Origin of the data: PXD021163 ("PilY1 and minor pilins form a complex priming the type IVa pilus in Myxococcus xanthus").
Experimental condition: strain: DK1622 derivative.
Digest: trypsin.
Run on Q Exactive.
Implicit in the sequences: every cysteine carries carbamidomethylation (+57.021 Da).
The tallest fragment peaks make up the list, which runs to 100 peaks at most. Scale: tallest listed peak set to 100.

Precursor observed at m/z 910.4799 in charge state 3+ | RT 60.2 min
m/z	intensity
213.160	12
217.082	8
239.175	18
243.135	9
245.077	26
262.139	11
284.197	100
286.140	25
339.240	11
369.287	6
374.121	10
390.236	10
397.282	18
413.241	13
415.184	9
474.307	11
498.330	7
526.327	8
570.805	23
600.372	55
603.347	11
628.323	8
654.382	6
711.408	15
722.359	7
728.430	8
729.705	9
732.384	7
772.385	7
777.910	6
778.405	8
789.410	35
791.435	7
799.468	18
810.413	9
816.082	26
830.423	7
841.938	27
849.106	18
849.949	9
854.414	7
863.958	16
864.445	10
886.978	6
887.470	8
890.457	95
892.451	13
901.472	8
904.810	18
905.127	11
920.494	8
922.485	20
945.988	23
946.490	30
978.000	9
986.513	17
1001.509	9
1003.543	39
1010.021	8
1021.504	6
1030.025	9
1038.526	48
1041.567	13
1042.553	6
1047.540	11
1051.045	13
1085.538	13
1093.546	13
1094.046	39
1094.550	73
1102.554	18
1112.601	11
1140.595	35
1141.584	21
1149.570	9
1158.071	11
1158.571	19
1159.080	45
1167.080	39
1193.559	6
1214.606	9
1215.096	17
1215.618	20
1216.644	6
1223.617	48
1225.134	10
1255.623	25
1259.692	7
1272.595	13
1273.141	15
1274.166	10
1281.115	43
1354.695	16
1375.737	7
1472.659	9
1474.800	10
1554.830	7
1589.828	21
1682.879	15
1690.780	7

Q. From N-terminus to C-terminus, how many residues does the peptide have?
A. The peptide has 26 residues.

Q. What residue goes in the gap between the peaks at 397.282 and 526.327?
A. The gap is 129.045, which matches glutamate (E), residue mass 129.043.

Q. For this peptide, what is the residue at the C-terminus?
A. Arginine, i.e. R.

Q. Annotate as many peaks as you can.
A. 474.307 -> y4 | 603.347 -> y5 | 732.384 -> y6 | 789.410 -> y7 | 890.457 -> y8 | 1003.543 -> y9 | 1140.595 -> y10 | 570.805 -> y10²⁺ | 1255.623 -> y11 | 628.323 -> y11²⁺ | 1354.695 -> y12 | 1554.830 -> y14 | 777.910 -> y14²⁺ | 1682.879 -> y16 | 841.938 -> y16²⁺ | 945.988 -> y18²⁺ | 1010.021 -> y19²⁺ | 1038.526 -> y20²⁺ | 1102.554 -> y21²⁺ | 1167.080 -> y22²⁺ | 1223.617 -> y23²⁺ | 816.082 -> y23³⁺ | 1273.141 -> y24²⁺ | 849.106 -> y24³⁺ | 284.197 -> b3 | 397.282 -> b4 | 526.327 -> b5 | 654.382 -> b6 | 711.408 -> b7 | 1375.737 -> b14 | 1474.800 -> b15 | 1589.828 -> b16 | 863.958 -> b17²⁺ | 920.494 -> b18²⁺ | 772.385 -> y7-NH3 | 986.513 -> y9-NH3 | 901.472 -> y17-H2O²⁺ | 1001.509 -> y19-NH3²⁺ | 1030.025 -> y20-NH3²⁺ | 1093.546 -> y21-H2O²⁺ | 1094.046 -> y21-NH3²⁺ | 1158.071 -> y22-H2O²⁺ | 1214.606 -> y23-H2O²⁺ | 1215.096 -> y23-NH3²⁺ | 369.287 -> a4 | 498.330 -> a5 | 904.810 -> precursor-NH3³⁺ | 213.160 -> internal LV | 243.135 -> internal LE | 415.184 -> internal GEEV | 778.405 -> y14²⁺ iso1 | 946.490 -> y18²⁺ iso1 | 1094.550 -> y21-NH3²⁺ iso1 | 1158.571 -> y22-H2O²⁺ iso1 | 1159.080 -> y22-H2O²⁺ iso2

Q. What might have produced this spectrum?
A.
- ALVLEQGQAHGATVVDHLTGEEVTVR - 99%